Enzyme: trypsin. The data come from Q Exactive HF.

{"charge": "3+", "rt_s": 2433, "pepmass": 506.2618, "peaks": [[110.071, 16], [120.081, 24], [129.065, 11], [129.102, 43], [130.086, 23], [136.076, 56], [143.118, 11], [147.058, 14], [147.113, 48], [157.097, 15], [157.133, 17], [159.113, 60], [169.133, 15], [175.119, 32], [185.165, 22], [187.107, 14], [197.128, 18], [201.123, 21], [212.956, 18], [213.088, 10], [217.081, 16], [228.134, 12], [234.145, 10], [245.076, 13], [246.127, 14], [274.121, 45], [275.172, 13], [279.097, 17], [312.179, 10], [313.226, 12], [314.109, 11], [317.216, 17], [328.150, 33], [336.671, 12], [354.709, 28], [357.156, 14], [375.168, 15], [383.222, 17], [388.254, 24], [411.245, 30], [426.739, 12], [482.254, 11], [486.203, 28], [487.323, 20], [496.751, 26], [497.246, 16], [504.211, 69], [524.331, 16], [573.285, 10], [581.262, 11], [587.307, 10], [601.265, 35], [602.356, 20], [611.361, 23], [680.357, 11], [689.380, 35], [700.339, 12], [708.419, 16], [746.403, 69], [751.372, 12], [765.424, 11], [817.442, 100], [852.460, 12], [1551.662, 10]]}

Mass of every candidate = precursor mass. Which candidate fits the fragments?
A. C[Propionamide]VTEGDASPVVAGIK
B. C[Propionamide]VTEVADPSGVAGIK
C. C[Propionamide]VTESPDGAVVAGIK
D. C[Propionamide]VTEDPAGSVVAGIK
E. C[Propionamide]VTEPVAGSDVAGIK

Candidate E.

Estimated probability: 99%
Fragment matches:
ion	m/z
int(AG)	129.065
y1-H2O	129.102
y1-NH3	130.086
a1	147.058
y1	147.113
y3++	159.113
int(PV-CO)	169.133
int(PV)	197.128
int(VT)	201.123
int(VAG)	228.134
a2	246.127
b2	274.121
y3	317.216
int(TEP)	328.150
b3-H2O	357.156
b3	375.168
y4	388.254
b4-H2O	486.203
y5	487.323
b4	504.211
b5	601.265
y6	602.356
y7	689.380
b6	700.339
y8	746.403
y9	817.442